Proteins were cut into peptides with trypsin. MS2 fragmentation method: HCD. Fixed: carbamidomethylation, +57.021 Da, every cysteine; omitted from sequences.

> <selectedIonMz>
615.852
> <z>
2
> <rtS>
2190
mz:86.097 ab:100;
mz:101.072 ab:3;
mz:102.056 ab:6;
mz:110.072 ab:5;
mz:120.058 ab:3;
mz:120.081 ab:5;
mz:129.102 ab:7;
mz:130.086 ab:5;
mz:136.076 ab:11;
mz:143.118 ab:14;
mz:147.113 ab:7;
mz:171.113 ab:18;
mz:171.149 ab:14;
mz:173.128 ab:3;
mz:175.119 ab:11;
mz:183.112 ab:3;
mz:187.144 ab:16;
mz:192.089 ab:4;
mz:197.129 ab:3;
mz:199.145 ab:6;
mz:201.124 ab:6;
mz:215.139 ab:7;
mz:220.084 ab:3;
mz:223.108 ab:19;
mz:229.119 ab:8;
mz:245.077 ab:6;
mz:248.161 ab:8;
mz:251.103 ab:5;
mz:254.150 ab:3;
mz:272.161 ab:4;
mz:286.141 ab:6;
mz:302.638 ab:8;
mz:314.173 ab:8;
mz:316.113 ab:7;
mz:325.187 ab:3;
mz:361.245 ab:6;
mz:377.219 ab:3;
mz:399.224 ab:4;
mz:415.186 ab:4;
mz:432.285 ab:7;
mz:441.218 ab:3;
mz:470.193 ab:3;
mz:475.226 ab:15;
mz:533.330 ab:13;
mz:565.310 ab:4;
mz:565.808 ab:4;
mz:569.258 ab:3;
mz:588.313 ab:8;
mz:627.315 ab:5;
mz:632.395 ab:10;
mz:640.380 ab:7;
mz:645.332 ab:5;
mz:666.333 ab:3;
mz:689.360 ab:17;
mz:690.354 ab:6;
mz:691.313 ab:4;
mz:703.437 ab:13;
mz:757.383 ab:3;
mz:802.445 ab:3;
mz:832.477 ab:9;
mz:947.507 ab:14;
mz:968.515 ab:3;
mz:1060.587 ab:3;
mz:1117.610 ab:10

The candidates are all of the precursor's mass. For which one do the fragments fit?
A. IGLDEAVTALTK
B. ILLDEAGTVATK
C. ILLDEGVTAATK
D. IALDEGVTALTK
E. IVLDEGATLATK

Candidate A: IGLDEAVTALTK.

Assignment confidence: firm
Fragment ions: {"immonium L/I": 86.097, "immonium E": 102.056, "y1-H2O": 129.102, "y1-NH3": 130.086, "a2": 143.118, "y1": 147.113, "b2": 171.113, "internal-VT-CO": 173.128, "internal-VT-H2O": 183.112, "internal-LT-CO": 187.144, "internal-LT-H2O": 197.129, "internal-VT": 201.124, "internal-LT": 215.139, "internal-LD": 229.119, "internal-DE": 245.077, "y2": 248.161, "internal-AVT-H2O": 254.150, "internal-AVT": 272.161, "internal-GLD": 286.141, "internal-DEA": 316.113, "y3": 361.245, "b4": 399.224, "internal-GLDE": 415.186, "y4": 432.285, "y5": 533.330, "y6": 632.395, "y7": 703.437, "y8": 832.477, "y9": 947.507, "y10": 1060.587, "y11": 1117.610}